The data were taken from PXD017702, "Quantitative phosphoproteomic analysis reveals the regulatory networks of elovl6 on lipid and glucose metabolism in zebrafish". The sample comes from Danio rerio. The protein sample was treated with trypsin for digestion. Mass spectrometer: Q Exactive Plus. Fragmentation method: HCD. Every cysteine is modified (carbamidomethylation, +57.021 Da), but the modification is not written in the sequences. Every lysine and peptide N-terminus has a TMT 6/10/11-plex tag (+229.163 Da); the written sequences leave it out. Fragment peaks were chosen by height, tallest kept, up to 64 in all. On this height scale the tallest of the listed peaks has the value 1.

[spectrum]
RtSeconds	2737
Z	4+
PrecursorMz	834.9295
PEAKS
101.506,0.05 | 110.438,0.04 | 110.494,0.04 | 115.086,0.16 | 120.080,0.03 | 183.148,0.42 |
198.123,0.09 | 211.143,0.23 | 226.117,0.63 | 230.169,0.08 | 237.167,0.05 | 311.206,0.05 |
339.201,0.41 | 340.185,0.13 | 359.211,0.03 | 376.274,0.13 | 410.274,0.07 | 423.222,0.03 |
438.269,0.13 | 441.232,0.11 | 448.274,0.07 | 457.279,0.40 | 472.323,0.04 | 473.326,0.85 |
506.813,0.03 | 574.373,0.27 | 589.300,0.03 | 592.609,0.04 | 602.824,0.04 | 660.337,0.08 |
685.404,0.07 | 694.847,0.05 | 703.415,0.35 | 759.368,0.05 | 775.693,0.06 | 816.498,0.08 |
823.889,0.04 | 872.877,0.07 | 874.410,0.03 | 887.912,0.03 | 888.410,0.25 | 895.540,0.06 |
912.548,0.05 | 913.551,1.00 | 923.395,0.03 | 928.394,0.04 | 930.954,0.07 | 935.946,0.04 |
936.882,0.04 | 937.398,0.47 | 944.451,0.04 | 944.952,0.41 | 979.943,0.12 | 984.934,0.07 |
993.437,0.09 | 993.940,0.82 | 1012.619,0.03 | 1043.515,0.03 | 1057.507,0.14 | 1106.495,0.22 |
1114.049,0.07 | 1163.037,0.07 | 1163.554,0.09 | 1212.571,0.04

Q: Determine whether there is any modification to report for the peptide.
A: Yes, record phosphorylation on S8.

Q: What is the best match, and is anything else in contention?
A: ETEEEKDS[Phospho]EEEIPQLVPIETPK
ID confidence: 99%

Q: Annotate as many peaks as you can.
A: internal-IP-CO 183.15, internal-PQ-CO 198.12, internal-IP 211.14, internal-PQ 226.12, tag ion 230.17, y2 2+ 237.17, internal-IPQ 339.20, internal-EIP 340.19, b1 359.21, y1 376.27, internal-PQLV 438.27, internal-PIET 441.23, y6-H2O 2+ 448.27, y6 2+ 457.28, y2 473.33, y7 2+ 506.81, y3 574.37, b3 589.30, b6 2+ 602.82, b7 2+ 660.34, y4-H2O 685.40, b8-H3PO4 2+ 694.85, y4 703.42, b9-H3PO4 2+ 759.37, y5 816.50, b10-H3PO4 2+ 823.89, b10 2+ 872.88, b11-H3PO4 2+ 888.41, y6-H2O 895.54, y6 913.55, b11-H2O 2+ 928.39, b11 2+ 937.40, b12-H3PO4 2+ 944.95, b12-H2O 2+ 984.93, b12 2+ 993.94, y7 1012.62, b14-H3PO4 2+ 1057.51, b14 2+ 1106.50, b15-H3PO4 2+ 1114.05, b15 2+ 1163.04, b16 2+ 1212.57

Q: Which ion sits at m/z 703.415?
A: What appears at m/z 703.415 is y4, namely the last 4 residues (ETPK), charge 1+.

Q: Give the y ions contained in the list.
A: y1, y2, y3, y4, y5, y6 and y7.

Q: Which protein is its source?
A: Ribosomal L1 domain-containing protein 1 (rsl1d1, F1R8M8), residues 296 to 317.

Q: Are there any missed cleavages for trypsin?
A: The number of missed sites is 1: after K6.